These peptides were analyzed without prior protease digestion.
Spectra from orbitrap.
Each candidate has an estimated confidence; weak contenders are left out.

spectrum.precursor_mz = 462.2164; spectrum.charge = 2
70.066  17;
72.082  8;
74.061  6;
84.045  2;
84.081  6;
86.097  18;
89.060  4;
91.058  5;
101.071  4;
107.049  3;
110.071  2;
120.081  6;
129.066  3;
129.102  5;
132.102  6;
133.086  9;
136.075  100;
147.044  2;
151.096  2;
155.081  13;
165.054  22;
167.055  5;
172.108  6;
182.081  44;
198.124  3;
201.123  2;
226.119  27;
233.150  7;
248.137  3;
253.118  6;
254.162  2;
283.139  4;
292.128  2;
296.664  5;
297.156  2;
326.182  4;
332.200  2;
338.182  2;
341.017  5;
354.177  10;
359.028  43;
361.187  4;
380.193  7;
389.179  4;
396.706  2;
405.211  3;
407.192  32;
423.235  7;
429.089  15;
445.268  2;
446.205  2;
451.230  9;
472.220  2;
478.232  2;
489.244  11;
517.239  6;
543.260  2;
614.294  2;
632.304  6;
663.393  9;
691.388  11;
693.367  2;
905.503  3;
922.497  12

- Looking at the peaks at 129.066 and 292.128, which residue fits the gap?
  Spacing 163.062 -> tyrosine (Y), residue mass 163.063.

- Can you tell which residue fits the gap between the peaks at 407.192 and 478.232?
  Taking the difference yields 71.040, in agreement with alanine (A), residue mass 71.037.

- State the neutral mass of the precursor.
  Evaluating 2 × (m/z − 1.00728) gives 922.418 Da.

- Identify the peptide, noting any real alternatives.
  - GAYPGAPGAY	99%

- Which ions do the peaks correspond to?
  m/z 182.081: y1
m/z 253.118: y2
m/z 407.192: y4
m/z 478.232: y5
m/z 632.304: y7
m/z 129.066: b2
m/z 292.128: b3
m/z 389.179: b4
m/z 446.205: b5
m/z 517.239: b6
m/z 614.294: b7
m/z 101.071: a2
m/z 361.187: a4
m/z 489.244: a6
m/z 226.119: int. PGA
m/z 283.139: int. GAPG
m/z 297.156: int. APGA
m/z 380.193: int. PGAPG
m/z 451.230: int. PGAPGA
m/z 70.066: immonium P
m/z 136.075: immonium Y

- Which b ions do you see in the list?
  b2, b3, b4, b5, b6 and b7.

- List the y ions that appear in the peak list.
  y1, y2, y4, y5 and y7.

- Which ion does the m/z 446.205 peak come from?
  The m/z 446.205 peak is b5, meaning the first 5 residues (GAYPG), charge 1+.

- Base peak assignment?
  The ion observed at m/z 136.075 is immonium Y. It represents the immonium ion of tyrosine.